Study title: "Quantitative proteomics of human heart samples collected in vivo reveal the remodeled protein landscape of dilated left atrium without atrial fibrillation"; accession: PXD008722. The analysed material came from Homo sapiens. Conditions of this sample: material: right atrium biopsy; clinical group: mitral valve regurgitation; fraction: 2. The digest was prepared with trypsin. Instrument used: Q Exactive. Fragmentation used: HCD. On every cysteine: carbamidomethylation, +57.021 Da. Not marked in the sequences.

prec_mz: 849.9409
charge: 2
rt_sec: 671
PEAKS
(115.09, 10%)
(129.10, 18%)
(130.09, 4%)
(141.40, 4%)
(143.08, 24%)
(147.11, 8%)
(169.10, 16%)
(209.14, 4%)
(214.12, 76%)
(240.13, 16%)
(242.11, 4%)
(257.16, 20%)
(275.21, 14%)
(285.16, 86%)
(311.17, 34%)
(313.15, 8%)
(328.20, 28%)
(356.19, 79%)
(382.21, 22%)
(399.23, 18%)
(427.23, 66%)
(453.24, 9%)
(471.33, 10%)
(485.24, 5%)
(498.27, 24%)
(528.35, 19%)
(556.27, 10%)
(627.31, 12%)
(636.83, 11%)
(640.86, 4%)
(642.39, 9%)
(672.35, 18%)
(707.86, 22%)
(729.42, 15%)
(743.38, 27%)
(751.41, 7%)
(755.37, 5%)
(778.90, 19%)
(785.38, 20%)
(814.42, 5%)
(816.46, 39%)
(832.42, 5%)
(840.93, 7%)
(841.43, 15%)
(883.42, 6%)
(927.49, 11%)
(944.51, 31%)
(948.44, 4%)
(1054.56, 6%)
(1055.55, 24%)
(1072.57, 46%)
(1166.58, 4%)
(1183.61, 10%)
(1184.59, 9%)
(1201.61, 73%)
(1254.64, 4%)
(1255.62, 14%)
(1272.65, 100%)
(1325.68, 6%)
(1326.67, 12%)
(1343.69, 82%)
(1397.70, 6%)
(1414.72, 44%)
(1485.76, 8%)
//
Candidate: AAAAAAAEQQSSNGPVKK
Confidence: secure, 99%
Other candidates: none
Modified residues: none | Formula: C70H119N23O26 | Calculated mass: 1697.8697 Da | Intensity explained: 87% | Bond coverage: 16 of 17 | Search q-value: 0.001 | From protein: Beta-sarcoglycan (SGCB, Q16585) | Location: 3-20 | Organism: Homo sapiens | Measured neutral mass: 1697.867 Da | Specificity: one end was not made by the enzyme
Ion assignments:
  147.11 y1
  275.21 y2
  471.33 y4
  528.35 y5
  642.39 y6
  729.42 y7
  816.46 y8
  944.51 y9
  1072.57 y10
  1201.61 y11
  1272.65 y12
  636.83 y12^2
  1343.69 y13
  672.35 y13^2
  1414.72 y14
  707.86 y14^2
  1485.76 y15
  743.38 y15^2
  778.90 y16^2
  814.42 y17^2
  143.08 b2
  214.12 b3
  285.16 b4
  356.19 b5
  427.23 b6
  498.27 b7
  627.31 b8
  755.37 b9
  883.42 b10
  129.10 y1-18
  130.09 y1-17
  927.49 y9-17
  1054.56 y10-18
  1055.55 y10-17
  1183.61 y11-18
  1184.59 y11-17
  1254.64 y12-18
  1255.62 y12-17
  1325.68 y13-18
  1326.67 y13-17
  1397.70 y14-17
  115.09 a2
  257.16 a4
  328.20 a5
  399.23 a6
  840.93 precursor-18^2
  841.43 precursor-17^2